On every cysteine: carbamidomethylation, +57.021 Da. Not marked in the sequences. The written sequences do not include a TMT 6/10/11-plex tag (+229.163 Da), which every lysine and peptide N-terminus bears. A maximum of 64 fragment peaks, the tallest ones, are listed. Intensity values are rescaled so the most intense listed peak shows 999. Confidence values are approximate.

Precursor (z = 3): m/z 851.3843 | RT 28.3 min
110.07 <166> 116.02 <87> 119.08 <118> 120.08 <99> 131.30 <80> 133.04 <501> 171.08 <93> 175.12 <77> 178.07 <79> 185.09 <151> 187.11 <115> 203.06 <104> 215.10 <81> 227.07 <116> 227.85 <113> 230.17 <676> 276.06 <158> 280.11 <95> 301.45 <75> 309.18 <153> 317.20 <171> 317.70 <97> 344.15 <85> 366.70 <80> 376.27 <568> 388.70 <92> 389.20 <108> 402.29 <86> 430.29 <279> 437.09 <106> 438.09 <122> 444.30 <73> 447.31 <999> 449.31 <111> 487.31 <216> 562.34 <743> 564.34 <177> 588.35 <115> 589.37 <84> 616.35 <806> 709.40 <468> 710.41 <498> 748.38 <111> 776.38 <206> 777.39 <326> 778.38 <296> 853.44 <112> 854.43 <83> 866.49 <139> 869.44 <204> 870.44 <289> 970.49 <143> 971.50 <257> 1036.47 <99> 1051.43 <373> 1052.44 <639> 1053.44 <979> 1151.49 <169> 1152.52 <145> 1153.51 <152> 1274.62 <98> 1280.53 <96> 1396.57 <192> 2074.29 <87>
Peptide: SLGECCDVEDSTTCFN(deam)AK
Match confidence: 99%
Modified residues: deamidation on N16 | Calculated monoisotopic mass: 2551.1282 Da | Protein: Vitamin D-binding protein (GC, P02774) | Position in protein: 371-388
Identified fragments: 376.27 y1, 447.31 y2, 562.34 y3, 709.40 y4, 869.44 y5, 970.49 y6, 317.20 b1, 430.29 b2, 487.31 b3, 616.35 b4, 776.38 b5, 1051.43 b7, 402.29 a2, 588.35 a4, 748.38 a5, 203.06 int(DS), 276.06 int(CD), 120.08 imm(F), 133.04 imm(C(cam)), 230.17 cleaved tag

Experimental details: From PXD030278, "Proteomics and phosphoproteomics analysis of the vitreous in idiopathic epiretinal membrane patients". The sample was taken from Homo sapiens. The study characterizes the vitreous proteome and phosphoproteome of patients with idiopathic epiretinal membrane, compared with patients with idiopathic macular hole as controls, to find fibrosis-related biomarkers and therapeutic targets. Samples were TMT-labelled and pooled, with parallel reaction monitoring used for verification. The sample: material: vitreous humor. Proteins were digested with trypsin. How were the spectra acquired? On Orbitrap Exploris 480, using HCD.